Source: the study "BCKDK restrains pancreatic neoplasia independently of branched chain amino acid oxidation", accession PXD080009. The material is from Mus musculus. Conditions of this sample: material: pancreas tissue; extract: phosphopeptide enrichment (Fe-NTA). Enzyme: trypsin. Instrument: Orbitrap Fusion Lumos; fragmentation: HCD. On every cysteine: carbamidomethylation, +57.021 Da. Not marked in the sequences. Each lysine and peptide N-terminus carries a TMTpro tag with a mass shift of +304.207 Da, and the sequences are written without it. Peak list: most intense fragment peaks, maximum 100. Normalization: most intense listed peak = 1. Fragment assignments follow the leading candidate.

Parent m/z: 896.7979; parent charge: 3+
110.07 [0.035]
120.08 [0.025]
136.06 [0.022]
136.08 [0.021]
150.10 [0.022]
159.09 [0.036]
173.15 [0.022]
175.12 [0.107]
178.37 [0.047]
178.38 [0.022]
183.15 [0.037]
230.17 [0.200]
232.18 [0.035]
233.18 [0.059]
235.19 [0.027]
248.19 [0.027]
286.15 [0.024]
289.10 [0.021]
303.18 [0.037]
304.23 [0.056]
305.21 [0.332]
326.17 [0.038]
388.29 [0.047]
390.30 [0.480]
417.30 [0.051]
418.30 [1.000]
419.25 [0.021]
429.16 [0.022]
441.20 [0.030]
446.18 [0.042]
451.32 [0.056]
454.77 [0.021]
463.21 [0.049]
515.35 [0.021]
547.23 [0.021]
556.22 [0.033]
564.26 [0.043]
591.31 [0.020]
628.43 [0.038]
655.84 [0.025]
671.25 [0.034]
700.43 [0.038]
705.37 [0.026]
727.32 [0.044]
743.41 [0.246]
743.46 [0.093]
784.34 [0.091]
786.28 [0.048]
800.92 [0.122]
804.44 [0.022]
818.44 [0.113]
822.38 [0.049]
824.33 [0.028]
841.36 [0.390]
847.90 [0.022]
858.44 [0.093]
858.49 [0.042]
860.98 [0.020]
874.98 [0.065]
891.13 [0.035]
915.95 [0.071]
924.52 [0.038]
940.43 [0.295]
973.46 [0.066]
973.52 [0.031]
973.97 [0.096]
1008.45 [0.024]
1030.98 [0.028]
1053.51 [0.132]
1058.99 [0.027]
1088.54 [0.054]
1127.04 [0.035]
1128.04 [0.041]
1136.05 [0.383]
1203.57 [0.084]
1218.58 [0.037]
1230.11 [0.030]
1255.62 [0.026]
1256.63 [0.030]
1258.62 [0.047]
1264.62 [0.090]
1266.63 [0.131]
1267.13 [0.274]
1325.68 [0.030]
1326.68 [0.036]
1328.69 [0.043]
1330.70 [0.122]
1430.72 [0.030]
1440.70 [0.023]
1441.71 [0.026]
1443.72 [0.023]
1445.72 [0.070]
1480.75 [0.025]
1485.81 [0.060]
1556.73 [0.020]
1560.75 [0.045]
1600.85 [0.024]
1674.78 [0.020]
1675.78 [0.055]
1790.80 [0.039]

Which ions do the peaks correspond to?
y1 = 175.12, y2 = 303.18, y3 = 463.21, y4 = 564.26, y5 = 727.32, y6 = 784.34, y7 = 841.36, y8 = 940.43, y9 = 1053.51, y10 = 1485.81, y10²⁺ = 743.41, y11 = 1600.85, y11²⁺ = 800.92, y12²⁺ = 858.44, y13²⁺ = 915.95, y14²⁺ = 973.46, y15²⁺ = 1030.98, y17²⁺ = 1136.05, b1 = 418.30, b2 = 515.35, b3 = 628.43, b4 = 743.46, b5 = 858.49, b6 = 973.52, b7 = 1088.54, b8 = 1203.57, b9²⁺ = 818.44, b10²⁺ = 874.98, b11²⁺ = 924.52, y2-NH3 = 286.15, y3-NH3 = 446.18, y4-NH3 = 547.23, y7-NH3 = 824.33, y17-H2O²⁺ = 1127.04, a1 = 390.30, p-NH3³⁺ = 891.13, internal CQ = 289.10, internal PLD = 326.17, internal PLDD = 441.20, internal PLDDD = 556.22, internal PLDDDD = 671.25, immonium Y = 136.08, whole tag = 305.21, y14²⁺ iso1 = 973.97

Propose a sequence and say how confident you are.
LPLDDDDDKIVGGYTCQR
Estimated probability: 0.99
Not ruled out: n/a